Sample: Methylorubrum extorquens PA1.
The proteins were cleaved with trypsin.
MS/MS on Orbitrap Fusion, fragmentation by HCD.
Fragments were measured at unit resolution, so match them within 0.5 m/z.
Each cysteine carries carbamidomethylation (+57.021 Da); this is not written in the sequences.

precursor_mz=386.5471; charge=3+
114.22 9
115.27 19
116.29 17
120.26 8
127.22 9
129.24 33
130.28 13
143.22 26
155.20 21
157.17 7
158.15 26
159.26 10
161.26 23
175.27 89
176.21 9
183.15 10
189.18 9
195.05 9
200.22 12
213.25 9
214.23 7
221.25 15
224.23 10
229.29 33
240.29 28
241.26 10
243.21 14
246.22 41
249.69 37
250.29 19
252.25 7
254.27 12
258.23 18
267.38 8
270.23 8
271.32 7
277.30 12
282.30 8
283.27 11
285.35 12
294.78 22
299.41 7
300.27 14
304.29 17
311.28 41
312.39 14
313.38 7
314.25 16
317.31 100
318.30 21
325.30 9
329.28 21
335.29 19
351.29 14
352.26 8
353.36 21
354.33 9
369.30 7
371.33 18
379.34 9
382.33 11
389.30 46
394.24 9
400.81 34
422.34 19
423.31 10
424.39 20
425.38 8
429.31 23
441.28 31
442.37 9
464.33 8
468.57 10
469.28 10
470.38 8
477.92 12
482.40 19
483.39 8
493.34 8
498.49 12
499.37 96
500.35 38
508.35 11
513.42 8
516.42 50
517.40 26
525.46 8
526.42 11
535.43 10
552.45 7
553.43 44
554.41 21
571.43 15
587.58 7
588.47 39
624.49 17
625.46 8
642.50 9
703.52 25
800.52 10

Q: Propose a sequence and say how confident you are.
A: EKLEAAQAAAR
Probability: 0.99
Alternatives: none in contention

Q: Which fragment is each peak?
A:
- 157.17: y1-H2O
- 158.15: y1-NH3
- 175.27: y1
- 246.22: y2
- 258.23: b2
- 300.27: y3-NH3
- 317.31: y3
- 353.36: b3-H2O
- 371.33: b3
- 482.40: b4-H2O
- 516.42: y5
- 553.43: b5-H2O
- 554.41: b5-H2O isotope
- 571.43: b5
- 587.58: y6
- 642.50: b6

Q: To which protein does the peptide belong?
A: dTTP/UTP pyrophosphatase (KEC54_14815, A0AAX3W8W4), residues 71 to 81 (not unique: other genes encoding it, 2).